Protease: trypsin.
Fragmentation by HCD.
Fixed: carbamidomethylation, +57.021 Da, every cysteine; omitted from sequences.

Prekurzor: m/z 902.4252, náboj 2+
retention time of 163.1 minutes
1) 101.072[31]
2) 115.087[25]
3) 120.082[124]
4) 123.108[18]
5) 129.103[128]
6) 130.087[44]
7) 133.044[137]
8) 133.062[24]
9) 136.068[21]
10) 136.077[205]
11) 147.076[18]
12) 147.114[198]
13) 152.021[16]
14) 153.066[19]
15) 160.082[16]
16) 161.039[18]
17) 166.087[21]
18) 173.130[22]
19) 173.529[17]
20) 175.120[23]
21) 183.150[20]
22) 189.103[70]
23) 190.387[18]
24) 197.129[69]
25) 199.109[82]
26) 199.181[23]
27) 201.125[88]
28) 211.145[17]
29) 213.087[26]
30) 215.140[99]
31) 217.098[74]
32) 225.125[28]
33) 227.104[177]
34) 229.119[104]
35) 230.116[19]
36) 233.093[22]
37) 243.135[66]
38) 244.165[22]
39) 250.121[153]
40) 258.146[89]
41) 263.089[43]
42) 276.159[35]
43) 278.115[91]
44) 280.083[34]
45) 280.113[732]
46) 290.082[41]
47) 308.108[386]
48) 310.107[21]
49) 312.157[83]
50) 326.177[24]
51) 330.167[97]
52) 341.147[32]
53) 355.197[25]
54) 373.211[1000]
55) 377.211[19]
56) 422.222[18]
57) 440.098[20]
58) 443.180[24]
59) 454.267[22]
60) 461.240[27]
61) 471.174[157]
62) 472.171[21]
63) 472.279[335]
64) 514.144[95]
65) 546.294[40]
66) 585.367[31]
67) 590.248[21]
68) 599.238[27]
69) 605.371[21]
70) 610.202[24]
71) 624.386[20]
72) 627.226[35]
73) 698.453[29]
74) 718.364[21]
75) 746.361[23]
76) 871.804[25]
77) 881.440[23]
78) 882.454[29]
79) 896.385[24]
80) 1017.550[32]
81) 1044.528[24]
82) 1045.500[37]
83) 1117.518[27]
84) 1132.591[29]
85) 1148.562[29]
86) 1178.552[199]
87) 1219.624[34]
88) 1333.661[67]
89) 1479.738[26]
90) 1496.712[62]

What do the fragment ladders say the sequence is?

Precursor: m/z 902.4252; charge: 2+; neutral mass: 1802.836 Da.

y-ion series, C-terminus onward, starting at 19.018 (water plus a proton):
y1 147.114: +128.096 = K
y2 276.159: +129.045 = a gap consistent with E
y3 373.211: +97.052 = P
y4 472.279: +99.068 = V
y5 585.367: +113.088 = L/I
y6 698.453: +113.086 = L/I
y 1132.591: +434.138 = residues left unassigned
y 1219.624: +87.033 = S
y 1333.661: +114.037 = N
y 1496.712: +163.051 = Y
Remaining mass between the last y ion and MH+: 307.13 = residues left unassigned

Here is the b series, read from the N-terminus and starting from a proton (1.007):
b2 308.108: +307.101 = a mass that would fit C(+57.02) + F
b3 471.174: +163.066 = Y

The steps fix <307.101>YNS<434.138>LLVP<129.045>K, where a mass stands for residues that they leave open. Any L could be I.

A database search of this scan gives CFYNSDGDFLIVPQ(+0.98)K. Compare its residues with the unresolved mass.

- C(+57.02)F: calculated 307.099, observed 307.101
- DGDF: calculated 434.144, observed 434.138
- Q(+0.98): calculated 129.043, observed 129.045
Whole peptide: calculated 1802.819 Da, measured 1802.836.

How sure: very strong
Labelled peaks:
- 373.211: y3+
- 280.113: a2+
- 308.108: b2+
- 472.279: y4+
- 136.077: immonium Y
- 147.114: y1+
- 227.104: internal PQ(+0.98)
- 471.174: b3+
- 250.121: internal YN-CO
- 133.044: a1+
- 129.103: y1-H2O+
- 120.082: immonium F
- 278.115: internal YN
- 258.146: y2-H2O+
- 199.109: internal PQ(+0.98)-CO
- 197.129: internal VP
- 1333.661: y12+
- 1496.712: y13+
- 130.087: y1-NH3+
- 276.159: y2+
- 1219.624: y11+
- 1017.550: y9+
- 585.367: y5+
- 1132.591: y10+
- 698.453: y6+
- 1479.738: y13-NH3+
- 355.197: y3-H2O+
- 443.180: a3+
- 454.267: y4-H2O+